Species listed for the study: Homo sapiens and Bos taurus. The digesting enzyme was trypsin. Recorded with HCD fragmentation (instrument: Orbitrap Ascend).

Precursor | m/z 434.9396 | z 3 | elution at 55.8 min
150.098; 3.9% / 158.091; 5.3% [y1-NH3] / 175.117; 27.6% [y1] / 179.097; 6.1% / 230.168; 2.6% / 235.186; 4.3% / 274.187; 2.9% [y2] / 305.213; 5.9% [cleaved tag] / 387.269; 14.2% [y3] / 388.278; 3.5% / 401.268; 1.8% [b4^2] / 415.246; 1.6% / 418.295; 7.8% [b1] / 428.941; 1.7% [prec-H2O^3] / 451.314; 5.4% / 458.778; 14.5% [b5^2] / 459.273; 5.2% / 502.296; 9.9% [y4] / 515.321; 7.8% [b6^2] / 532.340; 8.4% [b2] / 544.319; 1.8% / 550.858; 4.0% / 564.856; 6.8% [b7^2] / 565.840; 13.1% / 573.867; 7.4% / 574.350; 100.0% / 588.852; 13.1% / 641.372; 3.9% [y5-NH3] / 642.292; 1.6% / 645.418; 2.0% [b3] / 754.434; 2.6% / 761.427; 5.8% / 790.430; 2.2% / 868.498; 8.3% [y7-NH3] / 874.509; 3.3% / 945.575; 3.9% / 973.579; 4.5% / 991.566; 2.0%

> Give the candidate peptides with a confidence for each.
{"[+304.2071]-LNLRDIVR": 0.99}

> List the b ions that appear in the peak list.
b1, b2, b3, b4, b5, b6 and b7.

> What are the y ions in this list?
y1, y2, y3 and y4.

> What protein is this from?
Midasin (MDN1, Q9NU22, Homo sapiens), residues 1064 to 1071 (shared; other genes: 1).